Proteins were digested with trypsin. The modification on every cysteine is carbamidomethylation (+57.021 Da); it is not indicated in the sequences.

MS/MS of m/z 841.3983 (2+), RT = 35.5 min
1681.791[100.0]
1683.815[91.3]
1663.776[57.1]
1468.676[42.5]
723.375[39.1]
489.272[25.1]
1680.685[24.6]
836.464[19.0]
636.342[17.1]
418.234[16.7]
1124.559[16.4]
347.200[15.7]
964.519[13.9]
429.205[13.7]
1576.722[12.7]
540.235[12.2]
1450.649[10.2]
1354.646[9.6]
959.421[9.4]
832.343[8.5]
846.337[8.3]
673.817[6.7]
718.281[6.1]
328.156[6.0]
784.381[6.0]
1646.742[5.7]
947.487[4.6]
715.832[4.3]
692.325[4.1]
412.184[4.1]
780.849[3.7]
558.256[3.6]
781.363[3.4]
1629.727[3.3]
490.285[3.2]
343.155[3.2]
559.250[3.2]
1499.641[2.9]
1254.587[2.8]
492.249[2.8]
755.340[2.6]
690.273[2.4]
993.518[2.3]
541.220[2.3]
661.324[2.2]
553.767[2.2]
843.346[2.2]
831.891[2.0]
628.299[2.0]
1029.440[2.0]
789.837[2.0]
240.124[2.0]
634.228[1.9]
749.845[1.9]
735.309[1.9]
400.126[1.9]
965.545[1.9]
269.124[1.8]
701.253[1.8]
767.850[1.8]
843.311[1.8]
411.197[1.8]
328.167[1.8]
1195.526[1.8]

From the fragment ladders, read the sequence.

Given a precursor m/z of 841.3983 and a charge of 2+, the neutral mass equals 1680.782 Da.

Starting from water plus a proton (19.018), the y series reads from the C-terminus:
y 347.200: +328.182 = a gap that this step does not resolve
y 418.234: +71.034 = A
y 489.272: +71.038 = A
y 636.342: +147.070 = F
y 723.375: +87.033 = S
y 836.464: +113.089 = L/I
y 964.519: +128.055 = Q
y 1124.559: +160.040 = C(+57.02)
y 1354.646: +230.087 = a gap, perhaps E + T
y 1468.676: +114.030 = N
Subtracting the last y ion from MH+: 213.11 = a gap, perhaps G + R, or N + V

b series, read from the N-terminus, starting from a proton (1.007):
b 328.167: +327.160 = a gap that this step does not resolve
b 429.205: +101.038 = T
b 558.256: +129.051 = E
b 718.281: +160.025 = C(+57.02)
b 846.337: +128.056 = Q
b 959.421: +113.084 = L/I

Together the steps give <213.11>NTECQLSFAA<328.182>, with each open stretch written as its mass. Read L as L or I.

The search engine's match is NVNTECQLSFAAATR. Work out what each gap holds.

- NV: calculated 213.111, observed 213.11
- ATR: calculated 328.186, observed 328.182
The whole peptide comes to 1680.789 Da, against 1680.782 measured.

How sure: 99%
Marked peaks: 347.200 [y(3)] | 418.234 [y(4)] | 489.272 [y(5)] | 636.342 [y(6)] | 723.375 [y(7)] | 836.464 [y(8)] | 964.519 [y(9)] | 1124.559 [y(10)] | 1354.646 [y(12)] | 1468.676 [y(13)] | 784.381 [y(14)^2+] | 328.167 [b(3)] | 429.205 [b(4)] | 558.256 [b(5)] | 718.281 [b(6)] | 846.337 [b(7)] | 959.421 [b(8)] | 947.487 [y(9)-NH3] | 553.767 [y(10)-H2O^2+] | 1450.649 [y(13)-H2O] | 411.197 [b(4)-H2O] | 412.184 [b(4)-NH3] | 540.235 [b(5)-H2O] | 541.220 [b(5)-NH3] | 701.253 [b(6)-NH3] | 1029.440 [b(9)-NH3] | 1681.791 [p]